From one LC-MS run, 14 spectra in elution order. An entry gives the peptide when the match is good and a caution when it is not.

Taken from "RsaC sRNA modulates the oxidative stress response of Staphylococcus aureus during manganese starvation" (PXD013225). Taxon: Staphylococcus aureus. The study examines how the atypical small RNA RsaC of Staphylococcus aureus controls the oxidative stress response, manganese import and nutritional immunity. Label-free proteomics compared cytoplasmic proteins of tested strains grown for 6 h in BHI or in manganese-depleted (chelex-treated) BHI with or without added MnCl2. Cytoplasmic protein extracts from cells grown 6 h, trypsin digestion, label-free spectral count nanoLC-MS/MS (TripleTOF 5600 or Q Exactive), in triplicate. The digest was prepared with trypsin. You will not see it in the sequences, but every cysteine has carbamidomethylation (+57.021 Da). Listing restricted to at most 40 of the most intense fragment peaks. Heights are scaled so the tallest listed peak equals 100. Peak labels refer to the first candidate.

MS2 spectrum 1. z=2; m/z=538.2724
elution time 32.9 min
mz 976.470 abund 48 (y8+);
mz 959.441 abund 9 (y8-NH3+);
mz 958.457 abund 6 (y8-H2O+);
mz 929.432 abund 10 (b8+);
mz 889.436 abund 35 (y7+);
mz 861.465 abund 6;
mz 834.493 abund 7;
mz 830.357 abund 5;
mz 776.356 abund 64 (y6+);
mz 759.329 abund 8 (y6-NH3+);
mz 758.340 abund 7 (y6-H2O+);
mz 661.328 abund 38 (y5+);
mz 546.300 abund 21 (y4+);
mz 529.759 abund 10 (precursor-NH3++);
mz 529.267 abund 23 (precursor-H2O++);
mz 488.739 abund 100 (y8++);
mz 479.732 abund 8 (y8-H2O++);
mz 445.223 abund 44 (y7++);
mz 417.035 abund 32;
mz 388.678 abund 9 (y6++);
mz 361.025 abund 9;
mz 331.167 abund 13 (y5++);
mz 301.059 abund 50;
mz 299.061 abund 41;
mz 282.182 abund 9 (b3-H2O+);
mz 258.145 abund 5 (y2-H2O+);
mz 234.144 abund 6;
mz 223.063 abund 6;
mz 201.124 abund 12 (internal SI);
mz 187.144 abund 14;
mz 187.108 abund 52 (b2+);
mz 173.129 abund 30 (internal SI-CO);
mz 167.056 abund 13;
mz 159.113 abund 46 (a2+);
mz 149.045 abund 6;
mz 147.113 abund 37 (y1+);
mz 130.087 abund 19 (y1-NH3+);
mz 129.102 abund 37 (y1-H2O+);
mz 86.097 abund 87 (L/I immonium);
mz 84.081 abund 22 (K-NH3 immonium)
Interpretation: VSIDDRNEK, confident

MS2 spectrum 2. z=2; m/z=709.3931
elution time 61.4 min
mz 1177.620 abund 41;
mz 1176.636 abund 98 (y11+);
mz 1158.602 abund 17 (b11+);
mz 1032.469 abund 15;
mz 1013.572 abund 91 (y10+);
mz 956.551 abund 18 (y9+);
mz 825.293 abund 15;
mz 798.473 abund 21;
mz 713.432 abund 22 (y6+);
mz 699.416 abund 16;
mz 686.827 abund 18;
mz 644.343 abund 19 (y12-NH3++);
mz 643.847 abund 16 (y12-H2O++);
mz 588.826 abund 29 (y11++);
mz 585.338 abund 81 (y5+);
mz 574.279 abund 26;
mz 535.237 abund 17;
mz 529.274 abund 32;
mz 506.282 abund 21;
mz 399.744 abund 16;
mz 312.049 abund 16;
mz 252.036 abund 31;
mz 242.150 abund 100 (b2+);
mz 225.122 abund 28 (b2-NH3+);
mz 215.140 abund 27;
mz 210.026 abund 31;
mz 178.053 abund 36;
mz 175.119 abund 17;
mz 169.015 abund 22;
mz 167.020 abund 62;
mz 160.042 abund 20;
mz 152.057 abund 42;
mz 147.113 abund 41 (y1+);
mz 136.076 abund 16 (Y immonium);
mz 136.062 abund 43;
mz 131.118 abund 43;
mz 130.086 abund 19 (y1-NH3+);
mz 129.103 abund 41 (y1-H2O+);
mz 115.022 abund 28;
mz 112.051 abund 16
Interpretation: IQYGGSVKPNNIK, confident

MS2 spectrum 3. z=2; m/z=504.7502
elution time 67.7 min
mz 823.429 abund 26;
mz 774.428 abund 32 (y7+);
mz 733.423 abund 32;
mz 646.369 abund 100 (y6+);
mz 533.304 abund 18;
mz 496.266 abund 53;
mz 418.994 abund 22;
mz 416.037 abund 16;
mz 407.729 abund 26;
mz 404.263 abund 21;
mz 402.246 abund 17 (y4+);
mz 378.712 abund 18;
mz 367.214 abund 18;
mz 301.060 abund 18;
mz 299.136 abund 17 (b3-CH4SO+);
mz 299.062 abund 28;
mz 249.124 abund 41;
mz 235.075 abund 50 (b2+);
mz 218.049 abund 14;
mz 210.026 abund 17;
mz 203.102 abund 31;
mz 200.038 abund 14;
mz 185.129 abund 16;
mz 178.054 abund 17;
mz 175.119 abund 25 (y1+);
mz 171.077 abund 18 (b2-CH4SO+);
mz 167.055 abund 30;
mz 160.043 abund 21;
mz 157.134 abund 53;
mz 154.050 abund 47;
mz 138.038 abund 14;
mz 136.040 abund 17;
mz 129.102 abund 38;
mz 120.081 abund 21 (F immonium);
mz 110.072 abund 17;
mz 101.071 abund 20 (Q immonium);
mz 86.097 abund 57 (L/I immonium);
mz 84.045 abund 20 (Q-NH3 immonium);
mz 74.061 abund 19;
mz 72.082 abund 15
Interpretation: SM[+15.9949]QPFGGIR, confident

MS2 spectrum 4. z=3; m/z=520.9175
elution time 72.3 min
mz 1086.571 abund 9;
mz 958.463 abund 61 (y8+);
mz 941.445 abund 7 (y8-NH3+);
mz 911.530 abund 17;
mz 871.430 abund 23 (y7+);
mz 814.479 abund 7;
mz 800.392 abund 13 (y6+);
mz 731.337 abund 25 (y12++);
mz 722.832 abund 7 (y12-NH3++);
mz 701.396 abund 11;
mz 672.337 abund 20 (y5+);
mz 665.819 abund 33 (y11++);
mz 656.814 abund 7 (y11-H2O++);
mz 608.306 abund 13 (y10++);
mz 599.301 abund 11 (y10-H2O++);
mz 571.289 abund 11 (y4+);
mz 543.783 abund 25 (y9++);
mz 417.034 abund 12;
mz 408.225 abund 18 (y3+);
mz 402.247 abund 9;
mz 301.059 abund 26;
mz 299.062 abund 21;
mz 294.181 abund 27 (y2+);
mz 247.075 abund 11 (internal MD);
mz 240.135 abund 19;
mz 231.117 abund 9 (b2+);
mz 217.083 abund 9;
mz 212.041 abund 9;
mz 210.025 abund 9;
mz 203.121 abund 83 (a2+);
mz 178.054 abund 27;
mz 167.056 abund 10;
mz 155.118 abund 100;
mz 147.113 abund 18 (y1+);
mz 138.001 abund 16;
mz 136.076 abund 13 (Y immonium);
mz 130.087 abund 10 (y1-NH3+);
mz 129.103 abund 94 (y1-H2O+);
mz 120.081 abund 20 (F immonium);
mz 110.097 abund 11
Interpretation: VMDEKSAQTYNFK, confident

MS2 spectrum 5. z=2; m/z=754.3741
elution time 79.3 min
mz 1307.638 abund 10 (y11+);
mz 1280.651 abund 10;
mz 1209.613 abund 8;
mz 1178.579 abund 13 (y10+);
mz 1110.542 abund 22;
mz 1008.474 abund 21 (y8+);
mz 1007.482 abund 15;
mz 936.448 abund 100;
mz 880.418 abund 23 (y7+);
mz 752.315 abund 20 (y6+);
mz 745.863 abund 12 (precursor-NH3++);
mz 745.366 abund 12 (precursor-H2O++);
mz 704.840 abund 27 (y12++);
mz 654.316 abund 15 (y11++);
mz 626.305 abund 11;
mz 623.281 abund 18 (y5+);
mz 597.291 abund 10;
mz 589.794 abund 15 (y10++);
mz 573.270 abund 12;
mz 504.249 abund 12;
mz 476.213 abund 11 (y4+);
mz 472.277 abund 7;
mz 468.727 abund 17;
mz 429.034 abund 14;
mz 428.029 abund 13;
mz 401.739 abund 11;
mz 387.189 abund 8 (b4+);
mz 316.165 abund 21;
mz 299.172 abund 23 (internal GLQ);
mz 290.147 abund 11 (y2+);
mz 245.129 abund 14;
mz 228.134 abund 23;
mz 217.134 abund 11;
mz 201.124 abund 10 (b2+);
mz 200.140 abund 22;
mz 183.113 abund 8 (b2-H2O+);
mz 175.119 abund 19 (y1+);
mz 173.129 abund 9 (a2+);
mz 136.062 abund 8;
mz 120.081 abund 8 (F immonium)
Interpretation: VTEGLQKEFGEDR, confident
Probable co-eluting peptide: AGEPFAPGANPMHGR/2 at m/z 754.85, with 573.270 (b6+) | 597.291 (y5+) | 936.448 (y9+) | 1007.482 (y10+)

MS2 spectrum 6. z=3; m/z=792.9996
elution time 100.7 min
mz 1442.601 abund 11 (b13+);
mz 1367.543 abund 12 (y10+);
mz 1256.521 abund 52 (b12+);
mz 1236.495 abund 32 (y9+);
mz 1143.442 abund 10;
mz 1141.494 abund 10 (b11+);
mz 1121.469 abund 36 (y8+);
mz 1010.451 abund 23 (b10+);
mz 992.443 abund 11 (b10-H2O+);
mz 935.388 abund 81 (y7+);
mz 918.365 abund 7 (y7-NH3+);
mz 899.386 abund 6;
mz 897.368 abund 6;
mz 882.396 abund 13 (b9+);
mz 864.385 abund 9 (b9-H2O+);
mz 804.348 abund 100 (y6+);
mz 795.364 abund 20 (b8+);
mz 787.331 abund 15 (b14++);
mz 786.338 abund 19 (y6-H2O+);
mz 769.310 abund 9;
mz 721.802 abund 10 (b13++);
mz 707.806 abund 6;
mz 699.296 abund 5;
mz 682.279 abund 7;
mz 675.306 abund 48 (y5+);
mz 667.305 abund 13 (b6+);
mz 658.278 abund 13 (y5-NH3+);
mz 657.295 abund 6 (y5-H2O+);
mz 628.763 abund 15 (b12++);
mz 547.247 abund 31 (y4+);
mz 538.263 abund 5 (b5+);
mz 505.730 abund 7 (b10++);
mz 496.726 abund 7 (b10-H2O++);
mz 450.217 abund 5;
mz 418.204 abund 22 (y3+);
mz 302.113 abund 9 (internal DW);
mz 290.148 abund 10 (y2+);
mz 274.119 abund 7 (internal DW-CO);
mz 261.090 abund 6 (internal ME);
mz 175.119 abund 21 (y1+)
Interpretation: IGETHEGASQMDWMEQEQDR, confident

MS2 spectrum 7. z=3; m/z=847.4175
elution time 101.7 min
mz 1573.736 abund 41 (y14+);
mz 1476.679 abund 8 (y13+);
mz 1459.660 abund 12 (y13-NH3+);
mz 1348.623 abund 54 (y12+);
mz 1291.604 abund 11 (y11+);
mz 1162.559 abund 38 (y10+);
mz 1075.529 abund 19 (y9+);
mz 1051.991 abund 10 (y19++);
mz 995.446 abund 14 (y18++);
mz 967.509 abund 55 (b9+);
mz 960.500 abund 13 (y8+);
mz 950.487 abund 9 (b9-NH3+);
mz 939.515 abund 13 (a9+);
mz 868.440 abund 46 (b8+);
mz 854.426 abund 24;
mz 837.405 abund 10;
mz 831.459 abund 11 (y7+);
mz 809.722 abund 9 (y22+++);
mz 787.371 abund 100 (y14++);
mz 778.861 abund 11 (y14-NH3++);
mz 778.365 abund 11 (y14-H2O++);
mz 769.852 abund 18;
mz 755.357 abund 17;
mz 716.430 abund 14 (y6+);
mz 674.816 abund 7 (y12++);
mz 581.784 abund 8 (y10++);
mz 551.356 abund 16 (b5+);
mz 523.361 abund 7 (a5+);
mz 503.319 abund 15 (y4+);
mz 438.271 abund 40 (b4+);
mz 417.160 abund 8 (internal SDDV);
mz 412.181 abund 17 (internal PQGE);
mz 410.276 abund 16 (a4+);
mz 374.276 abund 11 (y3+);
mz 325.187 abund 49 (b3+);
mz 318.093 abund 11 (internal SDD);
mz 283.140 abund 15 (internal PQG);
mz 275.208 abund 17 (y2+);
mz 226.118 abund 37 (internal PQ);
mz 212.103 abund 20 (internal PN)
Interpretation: IPNLISDDVPQGESDEDNVEVKK, confident

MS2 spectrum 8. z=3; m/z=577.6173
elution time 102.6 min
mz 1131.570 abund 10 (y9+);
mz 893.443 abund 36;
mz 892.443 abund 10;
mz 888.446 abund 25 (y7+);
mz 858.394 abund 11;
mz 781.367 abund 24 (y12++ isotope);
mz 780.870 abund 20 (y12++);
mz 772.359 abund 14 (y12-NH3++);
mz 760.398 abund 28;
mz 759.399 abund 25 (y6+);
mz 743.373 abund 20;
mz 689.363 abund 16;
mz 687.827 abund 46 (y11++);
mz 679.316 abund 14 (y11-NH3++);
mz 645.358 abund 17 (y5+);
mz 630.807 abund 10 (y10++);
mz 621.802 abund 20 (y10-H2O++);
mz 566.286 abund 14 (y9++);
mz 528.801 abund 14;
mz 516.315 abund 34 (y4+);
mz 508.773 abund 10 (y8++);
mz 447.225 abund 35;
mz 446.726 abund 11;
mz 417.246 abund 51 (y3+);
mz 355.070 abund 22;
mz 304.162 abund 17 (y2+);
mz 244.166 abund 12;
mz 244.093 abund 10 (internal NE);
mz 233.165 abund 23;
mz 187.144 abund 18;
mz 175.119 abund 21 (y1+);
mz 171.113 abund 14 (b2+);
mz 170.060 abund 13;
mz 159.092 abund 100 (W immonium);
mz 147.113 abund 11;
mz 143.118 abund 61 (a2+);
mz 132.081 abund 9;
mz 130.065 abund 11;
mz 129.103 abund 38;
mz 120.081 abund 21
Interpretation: GLWNEDKENEVIER, confident

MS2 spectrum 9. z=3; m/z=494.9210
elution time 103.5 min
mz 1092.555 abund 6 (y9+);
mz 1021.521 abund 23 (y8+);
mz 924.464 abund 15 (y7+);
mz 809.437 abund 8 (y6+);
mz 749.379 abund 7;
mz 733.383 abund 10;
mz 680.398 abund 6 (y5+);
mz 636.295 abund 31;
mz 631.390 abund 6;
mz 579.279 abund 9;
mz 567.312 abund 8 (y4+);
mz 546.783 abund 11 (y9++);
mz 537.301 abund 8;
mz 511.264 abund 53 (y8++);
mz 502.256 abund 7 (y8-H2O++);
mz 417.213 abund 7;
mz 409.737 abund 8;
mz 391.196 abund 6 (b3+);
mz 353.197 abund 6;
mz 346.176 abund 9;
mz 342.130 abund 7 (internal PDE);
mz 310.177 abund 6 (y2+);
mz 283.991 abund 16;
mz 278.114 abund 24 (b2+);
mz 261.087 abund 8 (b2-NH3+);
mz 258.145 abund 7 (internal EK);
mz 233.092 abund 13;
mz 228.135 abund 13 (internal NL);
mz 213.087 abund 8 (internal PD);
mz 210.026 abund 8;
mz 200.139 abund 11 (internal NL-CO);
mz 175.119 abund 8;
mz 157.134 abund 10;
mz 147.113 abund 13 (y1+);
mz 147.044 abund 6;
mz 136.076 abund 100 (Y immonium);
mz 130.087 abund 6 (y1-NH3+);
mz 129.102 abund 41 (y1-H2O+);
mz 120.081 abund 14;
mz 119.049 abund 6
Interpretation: YNLAPDELEKYK, confident

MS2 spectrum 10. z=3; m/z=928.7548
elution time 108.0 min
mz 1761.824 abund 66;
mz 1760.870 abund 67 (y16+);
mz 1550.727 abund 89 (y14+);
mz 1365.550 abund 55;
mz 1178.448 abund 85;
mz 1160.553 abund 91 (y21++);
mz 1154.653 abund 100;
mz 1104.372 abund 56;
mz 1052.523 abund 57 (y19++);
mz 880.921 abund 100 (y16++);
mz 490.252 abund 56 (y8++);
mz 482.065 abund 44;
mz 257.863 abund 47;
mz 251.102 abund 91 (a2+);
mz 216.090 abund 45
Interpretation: DYGESELTEPLPDSASNPDSDYRVK, possible

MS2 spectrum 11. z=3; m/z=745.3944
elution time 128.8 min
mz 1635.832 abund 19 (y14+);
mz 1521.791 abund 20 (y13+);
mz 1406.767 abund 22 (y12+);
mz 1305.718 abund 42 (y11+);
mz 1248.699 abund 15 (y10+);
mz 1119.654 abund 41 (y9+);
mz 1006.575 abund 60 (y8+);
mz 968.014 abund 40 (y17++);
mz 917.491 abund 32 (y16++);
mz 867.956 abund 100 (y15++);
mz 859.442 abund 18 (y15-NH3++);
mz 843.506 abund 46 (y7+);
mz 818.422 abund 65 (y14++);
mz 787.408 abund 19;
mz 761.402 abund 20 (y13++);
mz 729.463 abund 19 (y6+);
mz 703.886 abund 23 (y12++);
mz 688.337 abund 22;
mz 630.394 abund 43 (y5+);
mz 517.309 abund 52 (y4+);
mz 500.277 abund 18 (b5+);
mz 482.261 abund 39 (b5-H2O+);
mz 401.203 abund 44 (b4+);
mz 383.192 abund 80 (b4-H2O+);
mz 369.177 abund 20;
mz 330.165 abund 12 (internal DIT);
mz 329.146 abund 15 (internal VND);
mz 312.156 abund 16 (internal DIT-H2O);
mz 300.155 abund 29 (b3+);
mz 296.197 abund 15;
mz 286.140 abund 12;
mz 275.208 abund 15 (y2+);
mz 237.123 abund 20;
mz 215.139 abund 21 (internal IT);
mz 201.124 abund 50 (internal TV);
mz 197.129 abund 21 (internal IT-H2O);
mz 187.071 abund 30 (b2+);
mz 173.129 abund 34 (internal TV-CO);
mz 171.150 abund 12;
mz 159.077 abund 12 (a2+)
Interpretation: ADITVVNDTGELYNVINQKK, confident

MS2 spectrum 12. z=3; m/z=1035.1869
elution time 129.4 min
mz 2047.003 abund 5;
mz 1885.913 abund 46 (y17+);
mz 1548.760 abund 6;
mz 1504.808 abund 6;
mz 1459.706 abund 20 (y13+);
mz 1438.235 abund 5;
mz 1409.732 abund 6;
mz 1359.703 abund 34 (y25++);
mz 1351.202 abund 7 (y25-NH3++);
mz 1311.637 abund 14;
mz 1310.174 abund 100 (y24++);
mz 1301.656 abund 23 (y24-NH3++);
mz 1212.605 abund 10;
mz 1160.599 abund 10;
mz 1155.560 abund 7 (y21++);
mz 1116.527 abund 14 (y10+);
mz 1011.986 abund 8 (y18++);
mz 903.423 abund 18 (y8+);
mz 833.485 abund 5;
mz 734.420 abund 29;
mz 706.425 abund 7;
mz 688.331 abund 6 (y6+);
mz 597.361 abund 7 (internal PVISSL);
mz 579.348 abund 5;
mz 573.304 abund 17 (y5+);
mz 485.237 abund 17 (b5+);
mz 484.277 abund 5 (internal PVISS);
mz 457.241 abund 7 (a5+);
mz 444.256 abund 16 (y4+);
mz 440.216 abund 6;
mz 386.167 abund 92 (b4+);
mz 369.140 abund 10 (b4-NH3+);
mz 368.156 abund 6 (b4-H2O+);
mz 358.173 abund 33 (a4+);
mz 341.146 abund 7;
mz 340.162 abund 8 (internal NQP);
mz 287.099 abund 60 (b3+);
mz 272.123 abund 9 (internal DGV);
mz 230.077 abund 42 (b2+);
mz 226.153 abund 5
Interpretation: NDGVVPVISSLHPSNQPFVNVTNDEPATR, probable

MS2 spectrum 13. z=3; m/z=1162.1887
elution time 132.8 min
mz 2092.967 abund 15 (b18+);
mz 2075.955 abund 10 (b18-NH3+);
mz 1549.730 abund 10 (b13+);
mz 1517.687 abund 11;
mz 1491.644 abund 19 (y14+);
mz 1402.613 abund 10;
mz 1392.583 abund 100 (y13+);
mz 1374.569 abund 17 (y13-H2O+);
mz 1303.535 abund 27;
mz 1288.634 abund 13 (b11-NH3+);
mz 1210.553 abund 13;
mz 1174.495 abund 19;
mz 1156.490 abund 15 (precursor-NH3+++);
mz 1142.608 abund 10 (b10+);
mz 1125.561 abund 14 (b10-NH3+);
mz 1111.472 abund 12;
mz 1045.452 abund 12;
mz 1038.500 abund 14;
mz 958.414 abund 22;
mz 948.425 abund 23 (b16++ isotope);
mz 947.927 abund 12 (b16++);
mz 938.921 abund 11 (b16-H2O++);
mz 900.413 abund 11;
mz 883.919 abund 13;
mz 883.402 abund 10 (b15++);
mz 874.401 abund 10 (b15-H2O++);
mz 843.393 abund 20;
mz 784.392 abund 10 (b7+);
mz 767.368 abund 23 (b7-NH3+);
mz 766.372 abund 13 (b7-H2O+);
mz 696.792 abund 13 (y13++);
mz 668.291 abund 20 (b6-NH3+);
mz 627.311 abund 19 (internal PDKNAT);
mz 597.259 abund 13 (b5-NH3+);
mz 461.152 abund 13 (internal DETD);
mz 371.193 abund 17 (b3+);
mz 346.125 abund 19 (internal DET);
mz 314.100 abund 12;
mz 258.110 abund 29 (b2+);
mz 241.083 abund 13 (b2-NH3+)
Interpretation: QEIQDAVMKVYDETDEVVPDKNATSEDSEEA, probable

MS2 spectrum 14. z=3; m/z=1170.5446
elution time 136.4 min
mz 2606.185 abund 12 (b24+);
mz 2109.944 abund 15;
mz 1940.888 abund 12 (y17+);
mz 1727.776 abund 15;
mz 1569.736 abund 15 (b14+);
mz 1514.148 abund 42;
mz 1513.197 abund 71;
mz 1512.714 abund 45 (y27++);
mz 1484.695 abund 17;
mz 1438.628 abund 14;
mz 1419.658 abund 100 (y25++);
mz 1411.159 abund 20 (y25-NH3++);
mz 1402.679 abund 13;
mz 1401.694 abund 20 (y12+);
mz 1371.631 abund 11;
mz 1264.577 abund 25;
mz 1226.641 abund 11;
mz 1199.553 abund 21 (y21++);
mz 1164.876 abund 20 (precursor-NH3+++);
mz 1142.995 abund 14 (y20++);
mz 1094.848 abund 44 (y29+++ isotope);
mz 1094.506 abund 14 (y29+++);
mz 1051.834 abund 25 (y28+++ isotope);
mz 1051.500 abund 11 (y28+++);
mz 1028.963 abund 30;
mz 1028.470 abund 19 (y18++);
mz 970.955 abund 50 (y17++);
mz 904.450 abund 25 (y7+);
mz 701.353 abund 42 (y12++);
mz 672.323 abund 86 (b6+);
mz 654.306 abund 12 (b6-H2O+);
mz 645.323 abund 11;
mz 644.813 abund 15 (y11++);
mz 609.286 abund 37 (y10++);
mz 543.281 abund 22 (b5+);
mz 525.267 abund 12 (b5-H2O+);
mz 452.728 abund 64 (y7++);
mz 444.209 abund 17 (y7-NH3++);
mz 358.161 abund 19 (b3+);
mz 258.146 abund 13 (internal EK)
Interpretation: LDEKGEPTLELNDDGGYFDLAPTDLGENCRR, probable